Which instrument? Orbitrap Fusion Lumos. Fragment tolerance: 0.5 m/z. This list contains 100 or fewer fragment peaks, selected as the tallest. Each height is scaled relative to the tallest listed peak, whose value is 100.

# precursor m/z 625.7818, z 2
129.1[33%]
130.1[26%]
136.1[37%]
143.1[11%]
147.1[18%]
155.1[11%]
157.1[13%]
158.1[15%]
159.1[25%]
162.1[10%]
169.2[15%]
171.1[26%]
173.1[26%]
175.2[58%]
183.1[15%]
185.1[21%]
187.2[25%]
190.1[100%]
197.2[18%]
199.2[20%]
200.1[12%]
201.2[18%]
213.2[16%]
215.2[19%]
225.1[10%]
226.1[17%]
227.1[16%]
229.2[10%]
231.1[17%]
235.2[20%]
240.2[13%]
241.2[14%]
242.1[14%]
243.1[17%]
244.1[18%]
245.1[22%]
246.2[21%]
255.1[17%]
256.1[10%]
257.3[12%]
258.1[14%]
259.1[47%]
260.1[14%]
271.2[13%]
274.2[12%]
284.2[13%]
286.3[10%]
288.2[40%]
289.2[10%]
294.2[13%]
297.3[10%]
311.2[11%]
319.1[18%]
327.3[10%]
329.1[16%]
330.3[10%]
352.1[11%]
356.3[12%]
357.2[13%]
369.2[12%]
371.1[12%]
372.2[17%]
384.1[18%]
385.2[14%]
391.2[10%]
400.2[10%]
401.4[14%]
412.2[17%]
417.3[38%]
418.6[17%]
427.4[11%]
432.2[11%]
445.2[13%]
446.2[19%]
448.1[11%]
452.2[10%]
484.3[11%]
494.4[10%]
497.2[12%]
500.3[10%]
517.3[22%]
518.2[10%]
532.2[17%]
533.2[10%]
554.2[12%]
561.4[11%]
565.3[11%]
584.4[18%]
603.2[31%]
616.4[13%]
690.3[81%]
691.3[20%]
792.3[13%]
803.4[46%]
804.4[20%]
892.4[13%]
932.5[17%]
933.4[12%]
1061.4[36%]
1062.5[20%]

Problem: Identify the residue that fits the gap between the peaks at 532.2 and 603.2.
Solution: The separation is 71.0, consistent with alanine (A) at residue mass 71.0.

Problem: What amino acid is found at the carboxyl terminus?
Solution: Arginine [R].

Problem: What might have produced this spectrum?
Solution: [Acetyl]-M[Oxidation]EELSADEIR, almost certain

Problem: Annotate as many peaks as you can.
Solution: 157.1 [y1-18] | 158.1 [y1-17] | 162.1 [a1] | 175.2 [y1] | 190.1 [b1] | 271.2 [y2-17] | 288.2 [y2] | 319.1 [b2] | 400.2 [y3-17] | 417.3 [y3] | 448.1 [b3] | 532.2 [y4] | 603.2 [y5] | 690.3 [y6] | 691.3 [y6 13C] | 803.4 [y7] | 804.4 [y7 13C] | 932.5 [y8] | 933.4 [y8 13C] | 1061.4 [y9] | 1062.5 [y9 13C]

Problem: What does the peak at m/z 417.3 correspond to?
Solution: That peak, m/z 417.3, is y3: the last 3 residues (EIR), charge 1+.

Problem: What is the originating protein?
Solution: Ubiquitin conjugation factor E4 B (Ube4b, Q9ES00), residues 1 to 10.

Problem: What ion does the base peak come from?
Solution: m/z 190.1 is due to b1, that is, the first residue (M), charge 1+.